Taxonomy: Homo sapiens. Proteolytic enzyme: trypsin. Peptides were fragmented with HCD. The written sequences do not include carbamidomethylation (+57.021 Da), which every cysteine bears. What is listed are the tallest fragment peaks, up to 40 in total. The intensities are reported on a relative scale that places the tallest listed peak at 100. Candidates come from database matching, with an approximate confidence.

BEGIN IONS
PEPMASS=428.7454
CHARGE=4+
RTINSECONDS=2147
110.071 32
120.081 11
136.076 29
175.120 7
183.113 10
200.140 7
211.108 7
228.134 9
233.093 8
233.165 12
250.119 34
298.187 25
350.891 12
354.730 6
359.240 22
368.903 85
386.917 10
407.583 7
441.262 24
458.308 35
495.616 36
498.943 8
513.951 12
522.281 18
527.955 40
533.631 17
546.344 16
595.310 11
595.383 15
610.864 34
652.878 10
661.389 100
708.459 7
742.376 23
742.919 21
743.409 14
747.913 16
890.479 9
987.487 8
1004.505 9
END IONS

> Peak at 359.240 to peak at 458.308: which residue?
Difference 99.068, in line with valine (V) (residue mass 99.068).

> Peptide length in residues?
15 residues long.

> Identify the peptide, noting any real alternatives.
INYTEGRAVLHVALR
Match probability: 99%
Alternatives: nothing close

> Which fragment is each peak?
y12^2+: 661.39
y13^3+: 495.62
y4: 458.31
y11^2+: 610.86
imm. H: 110.07
imm. Y: 136.08
y5^2+: 298.19
y12^3+: 441.26
y3: 359.24
y13^2+: 742.92
y14^3+: 533.63
y10^2+: 546.34
y12-17^2+: 652.88
b2: 228.13
b9-17: 987.49
y1: 175.12
y6: 708.46
b2-17: 211.11
a2: 200.14
y11^3+: 407.58
y6^2+: 354.73

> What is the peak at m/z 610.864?
The peak at m/z 610.864 is y11^2+: the last 11 residues (EGRAVLHVALR), charge 2+.

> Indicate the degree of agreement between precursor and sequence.
By calculation the m/z is 428.7455, which means an error of -0.3 ppm.

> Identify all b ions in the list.
b2.

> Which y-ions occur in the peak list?
y1, y3, y4, y5, y6, y10, y11, y12, y13 and y14.